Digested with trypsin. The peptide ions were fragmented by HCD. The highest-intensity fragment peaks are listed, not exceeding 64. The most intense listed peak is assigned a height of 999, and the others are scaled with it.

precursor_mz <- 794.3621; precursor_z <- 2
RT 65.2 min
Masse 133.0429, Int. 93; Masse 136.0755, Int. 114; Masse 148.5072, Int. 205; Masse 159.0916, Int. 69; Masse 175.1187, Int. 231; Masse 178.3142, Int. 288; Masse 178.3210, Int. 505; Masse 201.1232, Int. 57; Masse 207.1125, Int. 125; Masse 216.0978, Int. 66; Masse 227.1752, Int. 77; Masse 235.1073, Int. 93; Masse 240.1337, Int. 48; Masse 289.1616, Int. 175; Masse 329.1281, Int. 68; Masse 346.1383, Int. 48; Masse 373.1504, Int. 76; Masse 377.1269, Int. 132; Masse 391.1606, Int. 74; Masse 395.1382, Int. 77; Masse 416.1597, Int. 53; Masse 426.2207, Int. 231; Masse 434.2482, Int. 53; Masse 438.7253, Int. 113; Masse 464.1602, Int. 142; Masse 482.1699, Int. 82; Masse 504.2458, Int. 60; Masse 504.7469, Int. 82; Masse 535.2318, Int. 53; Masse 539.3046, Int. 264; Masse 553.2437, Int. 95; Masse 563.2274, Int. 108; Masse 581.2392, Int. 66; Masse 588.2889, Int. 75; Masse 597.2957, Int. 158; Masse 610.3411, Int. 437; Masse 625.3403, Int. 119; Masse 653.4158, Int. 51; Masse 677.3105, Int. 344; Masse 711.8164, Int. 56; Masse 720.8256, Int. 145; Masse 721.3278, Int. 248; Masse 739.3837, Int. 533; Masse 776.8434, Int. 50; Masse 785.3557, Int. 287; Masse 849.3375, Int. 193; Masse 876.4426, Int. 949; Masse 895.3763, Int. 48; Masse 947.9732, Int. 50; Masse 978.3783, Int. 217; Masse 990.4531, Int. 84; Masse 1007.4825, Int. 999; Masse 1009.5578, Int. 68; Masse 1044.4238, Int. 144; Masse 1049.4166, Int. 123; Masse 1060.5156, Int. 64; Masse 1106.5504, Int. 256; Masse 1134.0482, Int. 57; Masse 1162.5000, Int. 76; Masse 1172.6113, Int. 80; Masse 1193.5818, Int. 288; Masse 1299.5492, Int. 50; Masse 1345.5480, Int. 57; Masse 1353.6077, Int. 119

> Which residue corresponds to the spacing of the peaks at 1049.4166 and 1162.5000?
A difference of 113.0834 is observed; it matches leucine or isoleucine (L/I), residue mass 113.0841.

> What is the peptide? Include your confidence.
FSC[Carbamidomethyl]SVMHEALHNR
Assignment confidence: 99%

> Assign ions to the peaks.
immonium C(cam) 133.04, y1+ 175.12, a2+ 207.11, b2+ 235.11, y2+ 289.16, b3-H2O+ 377.13, b3+ 395.14, y3+ 426.22, y7++ 438.73, b4-H2O+ 464.16, b4+ 482.17, y8++ 504.25, y4+ 539.30, a5+ 553.24, b5-H2O+ 563.23, b5+ 581.24, y10-H2O++ 588.29, y10++ 597.30, y5+ 610.34, y11++ 677.31, y12-H2O++ 711.82, y12++ 720.83, y12++ iso1 721.33, y6+ 739.38, parent-H2O++ 785.36, b7+ 849.34, y7+ 876.44, b8+ 978.38, y8-NH3+ 990.45, y8+ 1007.48, b9+ 1049.42, y9+ 1106.55, b10+ 1162.50, y10+ 1193.58, b11+ 1299.55, y11+ 1353.61

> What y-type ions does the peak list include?
y1, y2, y3, y4, y5, y6, y7, y8, y9, y10, y11 and y12.

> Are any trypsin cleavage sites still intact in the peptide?
None were missed.

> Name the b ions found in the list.
b2, b3, b4, b5, b7, b8, b9, b10 and b11.